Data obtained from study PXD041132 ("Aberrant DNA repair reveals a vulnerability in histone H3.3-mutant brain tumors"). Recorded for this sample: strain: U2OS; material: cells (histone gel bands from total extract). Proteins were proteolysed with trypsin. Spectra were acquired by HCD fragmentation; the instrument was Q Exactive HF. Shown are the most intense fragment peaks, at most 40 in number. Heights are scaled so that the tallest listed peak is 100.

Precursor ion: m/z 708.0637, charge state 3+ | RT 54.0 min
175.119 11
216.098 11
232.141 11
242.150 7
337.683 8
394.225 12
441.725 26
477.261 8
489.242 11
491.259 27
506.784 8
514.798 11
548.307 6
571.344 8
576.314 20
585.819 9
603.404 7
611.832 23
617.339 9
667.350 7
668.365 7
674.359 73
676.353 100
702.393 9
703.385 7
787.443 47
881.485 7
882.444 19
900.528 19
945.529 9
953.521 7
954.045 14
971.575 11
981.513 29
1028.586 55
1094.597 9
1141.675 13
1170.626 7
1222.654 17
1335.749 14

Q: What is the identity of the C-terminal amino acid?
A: Arginine, written R.

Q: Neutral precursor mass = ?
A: Computed: 2121.169 Da. Method: (m/z − 1.00728) × 3.

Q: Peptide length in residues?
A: 20 residues long.

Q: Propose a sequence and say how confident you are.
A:
#1 SQEGRPVQVIGALIGKQEGR - 0.99

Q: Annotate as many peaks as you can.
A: 175.12 (y1), 216.10 (b2), 232.14 (y2), 242.15 (internal-IGA), 337.68 (y6(2+)), 394.23 (y7(2+)), 441.73 (b8(2+)), 489.24 (y4), 491.26 (b9(2+)), 514.80 (y10(2+)), 571.34 (y11(2+)), 576.31 (b11(2+)), 611.83 (b12(2+)), 617.34 (y5), 674.36 (y6), 702.39 (parent-NH3(3+)), 787.44 (y7), 882.44 (b8), 900.53 (y8), 945.53 (y18-NH3(2+)), 953.52 (a9), 954.05 (y18(2+)), 981.51 (b9), 1028.59 (y10), 1094.60 (b10), 1141.68 (y11), 1222.65 (b12), 1335.75 (b13)

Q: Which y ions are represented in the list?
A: y1, y2, y4, y5, y6, y7, y8, y10, y11 and y18.

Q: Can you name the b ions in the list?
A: b2, b8, b9, b10, b11, b12 and b13.

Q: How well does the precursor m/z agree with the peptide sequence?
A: The m/z should be 708.0624 in theory, so the error is +1.8 ppm.